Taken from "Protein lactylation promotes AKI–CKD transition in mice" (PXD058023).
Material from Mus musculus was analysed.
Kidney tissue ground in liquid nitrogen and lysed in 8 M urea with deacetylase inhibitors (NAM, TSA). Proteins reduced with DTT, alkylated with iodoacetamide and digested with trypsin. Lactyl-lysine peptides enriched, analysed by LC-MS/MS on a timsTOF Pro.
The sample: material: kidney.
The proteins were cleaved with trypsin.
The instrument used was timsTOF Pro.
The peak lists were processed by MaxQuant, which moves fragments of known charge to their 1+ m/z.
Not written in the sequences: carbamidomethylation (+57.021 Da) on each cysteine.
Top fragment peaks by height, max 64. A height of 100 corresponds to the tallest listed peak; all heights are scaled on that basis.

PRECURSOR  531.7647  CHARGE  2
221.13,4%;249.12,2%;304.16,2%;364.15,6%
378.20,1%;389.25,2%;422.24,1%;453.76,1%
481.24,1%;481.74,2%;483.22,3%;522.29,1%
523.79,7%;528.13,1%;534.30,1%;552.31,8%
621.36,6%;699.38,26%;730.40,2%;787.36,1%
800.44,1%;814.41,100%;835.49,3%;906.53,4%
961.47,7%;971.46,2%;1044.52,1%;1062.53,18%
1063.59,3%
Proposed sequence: TFDFYK[hydroxyisobutyryl]R [probable]
Mods: hydroxyisobutyrylation on K6
Precursor mass error: -3.1 ppm
Cleavages seen: 5 of 6
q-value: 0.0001
Marked peaks: 221.13 (a2), 249.12 (b2), 364.15 (b3), 378.20 (int(YK[hydroxyisobutyryl])), 389.25 (y2), 481.24 (y6^2), 481.74 (y6^2 iso1), 534.30 (y3-18), 552.31 (y3), 699.38 (y4), 814.41 (y5), 961.47 (y6), 1062.53 (prec)